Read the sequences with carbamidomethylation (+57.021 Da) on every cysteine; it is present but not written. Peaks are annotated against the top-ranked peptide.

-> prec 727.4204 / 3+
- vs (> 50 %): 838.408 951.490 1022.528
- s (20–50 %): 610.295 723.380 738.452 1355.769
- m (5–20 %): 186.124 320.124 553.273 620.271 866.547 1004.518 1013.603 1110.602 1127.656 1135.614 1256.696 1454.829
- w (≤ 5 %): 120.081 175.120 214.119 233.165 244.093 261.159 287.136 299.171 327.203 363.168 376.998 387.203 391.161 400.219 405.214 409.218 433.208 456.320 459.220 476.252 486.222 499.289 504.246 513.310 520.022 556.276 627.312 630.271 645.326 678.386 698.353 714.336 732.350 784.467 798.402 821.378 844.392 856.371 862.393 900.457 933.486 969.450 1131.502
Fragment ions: 456.32: y4; 738.45: y7; 866.55: y8; 1013.60: y9; 1127.66: y10; 1256.70: y11; 1355.77: y12; 678.39: y12++; 1454.83: y13; 784.47: y14++; 214.12: b2; 327.20: b3; 186.12: a2; 287.14: TNA internal; 299.17: NAL internal; 391.16: ENF internal; 400.22: ITNA internal; 120.08: imm(F)
Putative IDs:
  NVITNALVVENFKPGQPIVK, 0.99
Calculated mass: 2179.2365 Da | Mass error: +1.3 ppm | Matched intensity: 27% | Stretches of unproven order: N1-V2, T4-A6, P14-Q16, P17-K20
Looks chimeric with: GDFIALDLGGSSFR (2+), giving 175.12: y1; 320.12: b3; 409.22: y3; 433.21: b4; 504.25: b5; 553.27: y5; 610.30: y6; 723.38: y7; 838.41: y8; 951.49: y9; 1022.53: y10; 1135.61: y11

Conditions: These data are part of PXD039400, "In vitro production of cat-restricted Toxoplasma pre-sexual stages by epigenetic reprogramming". The study covers Homo sapiens and Toxoplasma gondii RH. Experimental condition: strain: RH AP2XII-1 mAID / AP2XI-2 mAID; material: infected human foreskin fibroblast cells; genotype: AP2XII-1 and AP2XI-2 conditional double knockdown (auxin-inducible degron); treatment: indole-3-acetic acid (AP2 depletion); time: 48 h; medium: DMEM with 10% fetal bovine serum. Digestion enzyme: trypsin. The peptides were measured on Q Exactive HF.